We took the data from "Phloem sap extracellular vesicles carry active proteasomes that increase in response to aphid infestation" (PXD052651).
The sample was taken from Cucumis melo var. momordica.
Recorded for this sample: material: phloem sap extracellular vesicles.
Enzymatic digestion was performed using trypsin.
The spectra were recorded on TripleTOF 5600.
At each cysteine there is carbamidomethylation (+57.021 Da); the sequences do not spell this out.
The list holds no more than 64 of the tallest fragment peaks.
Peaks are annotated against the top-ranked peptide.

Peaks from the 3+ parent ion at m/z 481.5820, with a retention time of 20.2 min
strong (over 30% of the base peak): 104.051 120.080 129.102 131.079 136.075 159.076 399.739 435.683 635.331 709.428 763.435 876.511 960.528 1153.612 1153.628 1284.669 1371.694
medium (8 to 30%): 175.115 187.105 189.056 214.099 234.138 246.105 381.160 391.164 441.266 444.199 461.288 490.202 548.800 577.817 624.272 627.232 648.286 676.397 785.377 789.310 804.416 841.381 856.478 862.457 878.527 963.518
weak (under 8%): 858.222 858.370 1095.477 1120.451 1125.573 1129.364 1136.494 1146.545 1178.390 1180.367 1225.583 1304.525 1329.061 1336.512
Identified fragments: 676.397 is y6 | 763.435 is y7 +S | 876.511 is y8 +I | 548.800 is y10++ +GY | 1153.628 is y11 +G | 1284.669 is y12 +M | 1371.694 is y13 +S | 159.076 is b2 +AS | 129.102 is y1-H2O | 131.079 is a2 | 104.051 is imm(M) | 136.075 is imm(Y)
Candidate: ASMGGYISSQSVKK
Est. probability: 99%
Lower-ranked matches: none in contention
Molecular formula: C61H103N17O21S
Calculated mass: 1441.7235 Da
Mass error: +0.5 ppm
Share of listed intensity explained: 44%
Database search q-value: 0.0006
Organism: Cucumis melo
Neutral mass: 1441.724 Da
Stretches of unproven order: G5-Y6, S9-K14